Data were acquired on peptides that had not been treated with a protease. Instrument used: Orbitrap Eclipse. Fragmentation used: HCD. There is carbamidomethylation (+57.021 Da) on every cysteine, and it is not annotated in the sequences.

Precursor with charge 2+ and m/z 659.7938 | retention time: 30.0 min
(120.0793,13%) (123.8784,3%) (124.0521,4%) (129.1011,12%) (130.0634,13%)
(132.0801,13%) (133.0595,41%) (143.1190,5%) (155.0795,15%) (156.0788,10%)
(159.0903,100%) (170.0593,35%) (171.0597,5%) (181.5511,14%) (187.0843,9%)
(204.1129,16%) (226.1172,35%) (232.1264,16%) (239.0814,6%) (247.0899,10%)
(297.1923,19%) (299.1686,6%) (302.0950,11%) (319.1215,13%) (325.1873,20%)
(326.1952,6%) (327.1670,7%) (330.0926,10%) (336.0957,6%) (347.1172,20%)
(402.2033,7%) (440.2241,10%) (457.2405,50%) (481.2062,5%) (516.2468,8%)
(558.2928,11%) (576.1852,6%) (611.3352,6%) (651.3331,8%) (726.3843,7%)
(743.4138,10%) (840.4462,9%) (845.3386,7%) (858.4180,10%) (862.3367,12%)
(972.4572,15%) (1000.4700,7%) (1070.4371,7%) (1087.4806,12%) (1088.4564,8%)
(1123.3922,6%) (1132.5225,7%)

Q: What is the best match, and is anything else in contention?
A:
  WCNDGKTPGAVN	99%

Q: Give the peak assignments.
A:
y1: 133.0595
internal PG: 155.0795
immonium W: 159.0903
internal PGA: 226.1172
y2: 232.1264
a2: 319.1215
internal PGAV: 325.1873
internal TPGA: 327.1670
b2: 347.1172
y5: 457.2405
y6: 558.2928
b4: 576.1852
y8-NH3: 726.3843
y8: 743.4138
b7-NH3: 845.3386
y9: 858.4180
b7: 862.3367
y10: 972.4572
b10-NH3: 1070.4371
b10: 1087.4806
y11: 1132.5225

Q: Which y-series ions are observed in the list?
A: y1, y2, y5, y6, y8, y9, y10 and y11.

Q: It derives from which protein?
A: Lysozyme C (LYZ, P61626), residues 82 to 93.

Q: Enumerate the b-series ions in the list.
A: b2, b4, b7 and b10.